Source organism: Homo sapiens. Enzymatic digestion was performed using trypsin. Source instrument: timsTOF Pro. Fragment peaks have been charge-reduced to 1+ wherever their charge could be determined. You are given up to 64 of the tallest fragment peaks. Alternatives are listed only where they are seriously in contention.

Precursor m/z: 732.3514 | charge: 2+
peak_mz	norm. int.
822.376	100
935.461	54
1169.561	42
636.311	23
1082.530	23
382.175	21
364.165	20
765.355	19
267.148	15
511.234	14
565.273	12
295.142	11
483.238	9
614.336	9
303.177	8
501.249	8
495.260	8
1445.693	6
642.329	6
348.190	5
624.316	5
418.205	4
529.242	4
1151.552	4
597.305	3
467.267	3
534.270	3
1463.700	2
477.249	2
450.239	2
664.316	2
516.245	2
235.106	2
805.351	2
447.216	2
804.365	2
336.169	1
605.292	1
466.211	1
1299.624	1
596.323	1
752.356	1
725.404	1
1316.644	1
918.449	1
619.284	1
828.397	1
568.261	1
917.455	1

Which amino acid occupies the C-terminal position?
Arginine (R).

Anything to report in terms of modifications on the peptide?
No, nothing to report.

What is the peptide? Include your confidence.
FFSFLGEAFDGAR
ID confidence: confident

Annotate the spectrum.
y8+ 822.376, y9+ 935.461, y11+ 1169.561, y6+ 636.311, y10+ 1082.530, b3+ 382.175, b3-H2O+ 364.165, y7+ 765.355, a2+ 267.148, b4-H2O+ 511.234, y5+ 565.273, b2+ 295.142, a5+ 614.336, y3+ 303.177, a4+ 501.249, int FSFL 495.260, b5+ 642.329, int SFL 348.190, b5-H2O+ 624.316, y4+ 418.205, b4+ 529.242, y11-H2O+ 1151.552, prec+ 1463.700, int FS 235.106, y8-NH3+ 805.351, y8-H2O+ 804.365, y6-NH3+ 619.284, b7+ 828.397, y9-H2O+ 917.455

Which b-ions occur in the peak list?
b2, b3, b4, b5 and b7.

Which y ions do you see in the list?
y3, y4, y5, y6, y7, y8, y9, y10 and y11.